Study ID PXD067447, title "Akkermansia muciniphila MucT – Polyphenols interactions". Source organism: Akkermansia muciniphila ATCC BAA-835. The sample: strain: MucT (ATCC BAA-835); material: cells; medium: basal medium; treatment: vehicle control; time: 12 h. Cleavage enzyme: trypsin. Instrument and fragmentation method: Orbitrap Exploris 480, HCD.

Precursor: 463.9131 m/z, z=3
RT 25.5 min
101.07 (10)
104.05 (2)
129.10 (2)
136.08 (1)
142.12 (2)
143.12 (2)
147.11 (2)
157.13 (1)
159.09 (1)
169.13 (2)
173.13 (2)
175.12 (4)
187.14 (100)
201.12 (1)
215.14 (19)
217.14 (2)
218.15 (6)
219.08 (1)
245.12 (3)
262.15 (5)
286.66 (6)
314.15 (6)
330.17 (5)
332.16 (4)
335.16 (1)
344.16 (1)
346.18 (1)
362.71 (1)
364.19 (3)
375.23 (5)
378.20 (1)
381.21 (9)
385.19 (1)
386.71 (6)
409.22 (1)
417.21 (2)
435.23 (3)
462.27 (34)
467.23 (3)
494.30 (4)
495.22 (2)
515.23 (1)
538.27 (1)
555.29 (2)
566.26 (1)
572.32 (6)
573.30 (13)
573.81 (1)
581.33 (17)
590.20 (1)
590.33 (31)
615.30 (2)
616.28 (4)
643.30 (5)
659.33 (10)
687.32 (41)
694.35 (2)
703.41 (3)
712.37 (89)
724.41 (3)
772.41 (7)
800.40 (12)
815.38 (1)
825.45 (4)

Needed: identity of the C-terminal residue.
Arginine (R)

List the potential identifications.
GWRDTAIQSLSR (confident)

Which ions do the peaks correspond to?
101.07 [imm(Q)], 159.09 [imm(W)], 175.12 [y1], 245.12 [y2-NH3], 262.15 [y2], 286.66 [y5-H2O^2], 335.16 [b6-H2O^2], 344.16 [b6^2], 375.23 [y3], 462.27 [y4], 515.23 [b4], 572.32 [y5-H2O], 573.30 [y5-NH3], 573.81 [y10^2], 590.33 [y5], 616.28 [b5], 659.33 [a6], 687.32 [b6], 703.41 [y6], 772.41 [a7], 800.40 [b7]
Looks chimeric with: TIMSLYAK, charge 2, m/z 463.76; its peaks: 147.11 [y1], 215.14 [b2], 218.15 [y2], 346.18 [b3], 381.21 [y3], 494.30 [y4], 581.33 [y5], 712.37 [y6], 825.45 [y7]